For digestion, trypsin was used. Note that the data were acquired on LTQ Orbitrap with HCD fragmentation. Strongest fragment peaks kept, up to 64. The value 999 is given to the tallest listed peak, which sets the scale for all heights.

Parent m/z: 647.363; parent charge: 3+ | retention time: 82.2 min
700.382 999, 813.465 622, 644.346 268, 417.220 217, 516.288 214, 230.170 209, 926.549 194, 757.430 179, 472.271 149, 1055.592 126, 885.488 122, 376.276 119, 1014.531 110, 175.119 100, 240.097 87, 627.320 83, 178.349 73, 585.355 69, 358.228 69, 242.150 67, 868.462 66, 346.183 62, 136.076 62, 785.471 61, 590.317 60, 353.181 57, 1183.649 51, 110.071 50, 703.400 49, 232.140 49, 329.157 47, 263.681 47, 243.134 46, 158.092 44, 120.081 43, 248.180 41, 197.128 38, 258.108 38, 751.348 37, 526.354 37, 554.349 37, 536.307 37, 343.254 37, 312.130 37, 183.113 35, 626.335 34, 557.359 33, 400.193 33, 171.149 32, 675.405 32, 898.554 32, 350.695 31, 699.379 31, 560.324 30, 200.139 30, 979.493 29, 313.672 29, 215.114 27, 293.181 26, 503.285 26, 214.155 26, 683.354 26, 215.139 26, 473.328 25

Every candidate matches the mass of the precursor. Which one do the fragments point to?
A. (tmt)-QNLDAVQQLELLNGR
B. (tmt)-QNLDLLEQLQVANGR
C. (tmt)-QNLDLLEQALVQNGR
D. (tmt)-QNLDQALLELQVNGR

B, namely (tmt)-QNLDLLEQLQVANGR. The b and y ion matches total 7 for A, 17 for B, 14 for C and 7 for D.

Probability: 99%
Matched peaks: 700.382: b4+ | 813.465: b5+ | 644.346: y6+ | 417.220: y4+ | 516.288: y5+ | 230.170: intact tag | 926.549: b6+ | 757.430: y7+ | 472.271: b2+ | 1055.592: b7+ | 885.488: y8+ | 1014.531: y9+ | 175.119: y1+ | 240.097: internal EQ-H2O | 627.320: y6-NH3+ | 585.355: b3+ | 358.228: b1+ | 242.150: internal QL | 868.462: y8-NH3+ | 346.183: y3+ | 785.471: a5+ | 1183.649: b8+ | 232.140: y2+ | 329.157: y3-NH3+ | 243.134: internal LE | 158.092: y1-NH3+ | 258.108: internal EQ | 557.359: a3+ | 400.193: y4-NH3+ | 898.554: a6+ | 215.114: y2-NH3+ | 214.155: internal QL-CO | 683.354: b4-NH3+ | 215.139: internal LE-CO